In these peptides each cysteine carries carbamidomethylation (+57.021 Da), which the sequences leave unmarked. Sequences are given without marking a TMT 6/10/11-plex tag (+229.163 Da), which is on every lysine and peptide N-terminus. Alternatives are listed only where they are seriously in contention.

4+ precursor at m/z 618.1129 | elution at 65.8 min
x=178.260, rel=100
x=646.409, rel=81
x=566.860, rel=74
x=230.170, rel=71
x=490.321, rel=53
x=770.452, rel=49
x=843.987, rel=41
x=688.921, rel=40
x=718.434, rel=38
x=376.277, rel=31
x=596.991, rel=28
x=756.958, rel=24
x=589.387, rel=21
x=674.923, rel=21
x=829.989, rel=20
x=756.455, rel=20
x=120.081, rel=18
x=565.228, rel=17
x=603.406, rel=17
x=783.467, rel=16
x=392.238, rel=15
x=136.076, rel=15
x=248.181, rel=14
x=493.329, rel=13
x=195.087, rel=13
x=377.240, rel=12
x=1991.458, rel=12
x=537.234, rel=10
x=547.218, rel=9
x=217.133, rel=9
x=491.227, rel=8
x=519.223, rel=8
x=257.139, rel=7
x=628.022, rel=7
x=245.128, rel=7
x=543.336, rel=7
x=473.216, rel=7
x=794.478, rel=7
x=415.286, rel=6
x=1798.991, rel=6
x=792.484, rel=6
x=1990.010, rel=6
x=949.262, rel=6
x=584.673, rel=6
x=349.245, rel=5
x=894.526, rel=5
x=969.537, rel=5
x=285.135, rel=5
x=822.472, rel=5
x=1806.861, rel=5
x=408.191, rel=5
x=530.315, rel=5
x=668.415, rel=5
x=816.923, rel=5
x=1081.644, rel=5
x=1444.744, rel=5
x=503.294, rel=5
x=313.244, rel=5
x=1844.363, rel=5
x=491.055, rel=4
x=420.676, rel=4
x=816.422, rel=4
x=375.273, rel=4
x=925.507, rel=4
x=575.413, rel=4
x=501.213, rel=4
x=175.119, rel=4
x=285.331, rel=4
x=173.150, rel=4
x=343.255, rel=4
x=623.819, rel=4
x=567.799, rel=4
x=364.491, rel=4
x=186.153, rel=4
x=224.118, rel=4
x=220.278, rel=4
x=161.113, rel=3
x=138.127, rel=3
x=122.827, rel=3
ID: FLIN(deam)GKPFYFHGVNK, very strong, 99%
Modifications: deamidation on N4; Calculated monoisotopic mass: 2468.4189 Da; Error: +1.5 ppm; Bonds covered: 11 of 14; Measured neutral mass: 2468.422 Da; Order taken from the database: G5-K6, P7-F8, V13-N14
Fragment matches: 646.409 is y4; 566.860 is b6²⁺; 230.170 is cleaved tag; 490.321 is b2; 770.452 is b9²⁺; 843.987 is b10²⁺; 688.921 is b8²⁺; 718.434 is b4; 376.277 is y1; 589.387 is y3; 120.081 is immonium F; 603.406 is b3; 783.467 is y5; 392.238 is y5²⁺; 136.076 is immonium Y; 195.087 is internal HG; 377.240 is b1; 217.133 is internal PF-CO; 257.139 is internal FH-CO; 245.128 is internal PF; 415.286 is internal GK; 584.673 is y11³⁺; 349.245 is a1; 285.135 is internal FH; 408.191 is internal PFY; 530.315 is internal N(deam)GK; 925.507 is y12-NH3²⁺; 575.413 is a3

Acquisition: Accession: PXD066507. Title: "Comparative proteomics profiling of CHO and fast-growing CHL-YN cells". The sample was sourced from Cricetulus griseus. Proteins were cut into peptides with trypsin. Acquired on Orbitrap Fusion Lumos with HCD.